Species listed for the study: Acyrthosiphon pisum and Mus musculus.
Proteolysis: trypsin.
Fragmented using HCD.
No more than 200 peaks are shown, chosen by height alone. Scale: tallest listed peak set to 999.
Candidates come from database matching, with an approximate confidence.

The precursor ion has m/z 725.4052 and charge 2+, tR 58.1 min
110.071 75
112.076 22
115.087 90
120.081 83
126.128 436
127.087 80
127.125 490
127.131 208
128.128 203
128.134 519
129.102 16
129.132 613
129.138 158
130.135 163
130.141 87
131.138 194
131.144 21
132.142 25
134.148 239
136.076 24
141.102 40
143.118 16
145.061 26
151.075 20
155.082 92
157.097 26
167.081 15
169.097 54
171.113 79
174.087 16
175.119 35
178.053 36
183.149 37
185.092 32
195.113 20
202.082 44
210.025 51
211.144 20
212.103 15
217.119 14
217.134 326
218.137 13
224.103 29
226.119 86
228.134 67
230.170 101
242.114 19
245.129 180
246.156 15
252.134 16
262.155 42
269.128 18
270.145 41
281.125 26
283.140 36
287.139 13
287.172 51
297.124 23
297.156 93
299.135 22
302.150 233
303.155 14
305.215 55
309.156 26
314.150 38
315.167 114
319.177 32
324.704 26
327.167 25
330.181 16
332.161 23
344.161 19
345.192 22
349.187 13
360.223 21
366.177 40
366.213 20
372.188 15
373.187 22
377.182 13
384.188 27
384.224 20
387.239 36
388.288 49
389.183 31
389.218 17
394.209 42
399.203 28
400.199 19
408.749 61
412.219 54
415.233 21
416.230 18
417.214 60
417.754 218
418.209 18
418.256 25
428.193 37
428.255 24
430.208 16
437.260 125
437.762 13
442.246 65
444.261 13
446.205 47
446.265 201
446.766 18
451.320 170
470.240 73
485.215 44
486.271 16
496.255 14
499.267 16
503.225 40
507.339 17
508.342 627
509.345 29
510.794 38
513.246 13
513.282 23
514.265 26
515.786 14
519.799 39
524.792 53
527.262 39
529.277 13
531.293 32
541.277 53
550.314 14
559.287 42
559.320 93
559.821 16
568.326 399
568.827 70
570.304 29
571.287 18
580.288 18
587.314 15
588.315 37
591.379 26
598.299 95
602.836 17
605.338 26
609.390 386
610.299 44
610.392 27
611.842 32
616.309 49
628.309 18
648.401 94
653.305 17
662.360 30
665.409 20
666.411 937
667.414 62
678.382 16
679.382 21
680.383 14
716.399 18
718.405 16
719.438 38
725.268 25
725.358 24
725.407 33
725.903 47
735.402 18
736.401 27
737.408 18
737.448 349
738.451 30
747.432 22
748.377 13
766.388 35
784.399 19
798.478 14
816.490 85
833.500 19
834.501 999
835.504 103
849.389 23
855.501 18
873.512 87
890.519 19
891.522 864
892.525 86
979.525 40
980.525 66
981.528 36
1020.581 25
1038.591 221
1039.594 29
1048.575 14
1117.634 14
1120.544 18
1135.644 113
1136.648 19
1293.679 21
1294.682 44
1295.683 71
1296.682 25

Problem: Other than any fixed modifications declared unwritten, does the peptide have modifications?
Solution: Yes, modified as follows: a TMTpro tag on K13.

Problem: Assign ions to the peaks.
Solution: 451.320: y1 +K(tmtpro), 508.342: y2 +G, 609.390: y3 +T, 666.411: y4 +G, 737.448: y5 +A, 834.501: y6 +P, 417.754: y6 2+, 891.522: y7 +G, 446.265: y7 2+, 1038.591: y8 +F, 519.799: y8 2+, 1135.644: y9 +P, 568.326: y9 2+, 611.842: y10 2+ +S, 171.113: b2 +LG, 228.134: b3 +G, 315.167: b4 +S, 412.219: b5 +P, 559.287: b6 +F, 616.309: b7 +G, 784.399: b9 +PA, 591.379: y3-H2O, 648.401: y4-H2O, 719.438: y5-H2O, 816.490: y6-H2O, 408.749: y6-H2O 2+, 873.512: y7-H2O, 437.260: y7-H2O 2+, 1020.581: y8-H2O, 510.794: y8-H2O 2+, 1117.634: y9-H2O, 559.320: y9-H2O 2+, 602.836: y10-H2O 2+, 297.156: b4-H2O, 394.209: b5-H2O, 541.277: b6-H2O, 598.299: b7-H2O, 766.388: b9-H2O, 143.118: a2, 287.172: a4, 384.224: a5, 531.293: a6, 588.315: a7, 716.399: prec-H2O 2+, 725.407: prec 2+, 127.087: int(GP-CO), 141.102: int(PA-CO), 145.061: int(GS), 155.082: int(GP), 157.097: int(SP-CO), 167.081: int(SP-H2O), 169.097: int(PA), 185.092: int(SP), 202.082: int(GGS), 217.134: int(PF-CO), 224.103: int(GSP-H2O), 226.119: int(GPA), 242.114: int(GSP), 245.129: int(PF), 283.140: int(GPAG), 299.135: int(GGSP), 302.150: int(PFG), 314.150: int(SPF-H2O), 327.167: int(PAGT), 332.161: int(SPF), 373.187: int(FGPA), 384.188: int(PAGTG), 389.183: int(GSPF), 399.203: int(PFGP), 470.240: int(PFGPA), 527.262: int(PFGPAG), 120.081: imm. F, 305.215: tag ion, 126.128: reporter ion, 127.125: reporter ion, 127.131: reporter ion, 128.128: reporter ion, 128.134: reporter ion, 129.132: reporter ion, 129.138: reporter ion, 130.135: reporter ion, 130.141: reporter ion, 131.138: reporter ion, 131.144: reporter ion, 132.142: reporter ion, 134.148: reporter ion, 218.137: int(PF-CO) M+1, 303.155: int(PFG) M+1, 418.256: y6 2+ M+1, 437.762: y7-H2O 2+ M+1, 446.766: y7 2+ M+1, 509.345: y2 M+1, 559.821: y9-H2O 2+ M+1, 568.827: y9 2+ M+1, 610.392: y3 M+1, 667.414: y4 M+1, 725.903: prec 2+ M+1, 738.451: y5 M+1, 835.504: y6 M+1, 892.525: y7 M+1, 1039.594: y8 M+1, 1136.648: y9 M+1

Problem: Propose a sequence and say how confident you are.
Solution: LGGSPFGPAGTGK(tmtpro) (confident, 99%)

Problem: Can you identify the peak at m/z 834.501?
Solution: m/z 834.501 is identified as y6, representing the last 6 residues (PAGTGK), charge 1+.

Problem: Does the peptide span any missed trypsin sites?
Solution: Zero missed sites.

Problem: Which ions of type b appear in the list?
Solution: b2, b3, b4, b5, b6, b7 and b9.